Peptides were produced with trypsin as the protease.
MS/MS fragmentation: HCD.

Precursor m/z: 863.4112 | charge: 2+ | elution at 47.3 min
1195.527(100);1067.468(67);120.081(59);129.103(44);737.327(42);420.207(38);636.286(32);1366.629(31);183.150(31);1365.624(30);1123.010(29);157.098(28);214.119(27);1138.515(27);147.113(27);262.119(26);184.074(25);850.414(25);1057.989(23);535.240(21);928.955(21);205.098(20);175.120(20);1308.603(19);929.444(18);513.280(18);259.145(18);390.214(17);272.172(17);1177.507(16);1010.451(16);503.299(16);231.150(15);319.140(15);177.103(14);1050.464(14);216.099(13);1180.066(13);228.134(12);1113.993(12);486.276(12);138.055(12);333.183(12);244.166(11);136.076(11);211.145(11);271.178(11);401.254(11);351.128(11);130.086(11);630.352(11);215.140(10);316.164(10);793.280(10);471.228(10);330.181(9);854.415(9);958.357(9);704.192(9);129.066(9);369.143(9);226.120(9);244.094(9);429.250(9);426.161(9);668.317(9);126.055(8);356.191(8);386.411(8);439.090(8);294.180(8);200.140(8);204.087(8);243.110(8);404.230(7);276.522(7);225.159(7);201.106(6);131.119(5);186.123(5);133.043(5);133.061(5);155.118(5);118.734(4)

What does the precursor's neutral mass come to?
Subtract 1.00728 from the m/z and multiply the result by 2: 1724.808 Da.

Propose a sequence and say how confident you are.
GVGFGLGAGC[Carbamidomethyl]LTTDSGEK
Assignment confidence: 0.99

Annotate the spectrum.
Imm-F (120.081), internal-GA (129.066), a2 (129.103), y1-NH3 (130.086), Imm-C(cam) (133.043), y1 (147.113), b2 (157.098), internal-GF-CO (177.103), a3 (186.123), internal-GF (205.098), b3 (214.119), internal-LT (215.140), internal-GLG (228.134), internal-GFG (262.119), y3 (333.183), y4 (420.207), b6-H2O (513.280), y5 (535.240), y6 (636.286), y7 (737.327), y8 (850.414), p-H2O++ (854.415), y9 (1010.451), y10 (1067.468), y11 (1138.515), y12-H2O (1177.507), y12 (1195.527), y13 (1308.603), y14 (1365.624), y14 13C (1366.629)